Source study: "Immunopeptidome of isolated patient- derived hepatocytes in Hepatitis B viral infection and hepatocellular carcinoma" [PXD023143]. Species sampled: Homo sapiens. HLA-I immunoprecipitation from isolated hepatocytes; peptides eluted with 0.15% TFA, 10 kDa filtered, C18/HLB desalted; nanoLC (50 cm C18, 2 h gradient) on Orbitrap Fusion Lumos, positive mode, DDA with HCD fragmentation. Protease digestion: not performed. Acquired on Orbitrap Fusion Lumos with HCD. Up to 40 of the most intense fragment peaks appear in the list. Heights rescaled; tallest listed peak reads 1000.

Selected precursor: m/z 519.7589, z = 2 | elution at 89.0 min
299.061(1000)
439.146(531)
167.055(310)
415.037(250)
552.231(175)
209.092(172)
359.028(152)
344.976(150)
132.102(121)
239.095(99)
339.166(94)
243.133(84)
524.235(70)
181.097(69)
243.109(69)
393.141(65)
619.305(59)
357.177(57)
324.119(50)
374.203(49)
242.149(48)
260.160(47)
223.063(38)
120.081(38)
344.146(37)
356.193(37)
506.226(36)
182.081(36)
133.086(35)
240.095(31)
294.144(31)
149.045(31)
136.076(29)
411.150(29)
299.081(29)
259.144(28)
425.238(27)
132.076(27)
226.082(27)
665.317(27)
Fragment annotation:
  132.10 y1+
  181.10 a2+
  209.09 b2+
  242.15 y2-H2O+
  243.13 y2-NH3+
  260.16 y2+
  324.12 b3+
  344.15 int DDL
  356.19 y3-H2O+
  357.18 y3-NH3+
  374.20 y3+
  411.15 a4+
  439.15 b4+
  524.24 a5+
  552.23 b5+
  665.32 b6+
Putative IDs: {"[Gln->pyro-Glu]-QPDDLINQL": "99%"}
Modified residues: cyclisation to pyroglutamate on the N-terminus; Formula: C45H71N11O17; Monoisotopic mass: 1037.5029 Da; Explained intensity: 37%; Organism: Homo sapiens; Neutral mass: 1037.503 Da; Order not shown by the fragments: Q1-P2